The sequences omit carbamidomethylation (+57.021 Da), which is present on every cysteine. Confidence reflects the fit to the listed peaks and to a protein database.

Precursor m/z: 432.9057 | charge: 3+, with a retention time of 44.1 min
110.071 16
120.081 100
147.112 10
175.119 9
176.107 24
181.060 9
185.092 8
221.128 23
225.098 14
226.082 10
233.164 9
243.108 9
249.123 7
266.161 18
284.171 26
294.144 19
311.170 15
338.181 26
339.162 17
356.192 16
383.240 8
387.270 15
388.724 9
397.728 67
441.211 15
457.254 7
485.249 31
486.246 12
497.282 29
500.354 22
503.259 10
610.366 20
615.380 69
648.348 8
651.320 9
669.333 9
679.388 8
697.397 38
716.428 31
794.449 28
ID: QNLFPSINVHK
Est. probability: 99%
Mass error: -2.6 ppm | Intensity explained: 64% | Protein match: Suppressor of SWI4 1 homolog (PPAN, Q9NQ55) | Location: 161-171 | Residues the ladder does not order: Q1-N2
Peak assignments:
110.071	immonium H
120.081	immonium F
147.112	y1
185.092	int(PS)
225.098	b2-H2O
226.082	b2-NH3
243.108	b2
266.161	y2-H2O
284.171	y2
338.181	b3-H2O
339.162	b3-NH3
356.192	b3
383.240	y3
388.724	y7-H2O²⁺
397.728	y7²⁺
485.249	b4-H2O
497.282	y4
503.259	b4
610.366	y5
648.348	int(PSINVH)
669.333	b6-H2O
679.388	y6-H2O
697.397	y6
794.449	y7

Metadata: Biological source: Homo sapiens. Fragmentation used: HCD.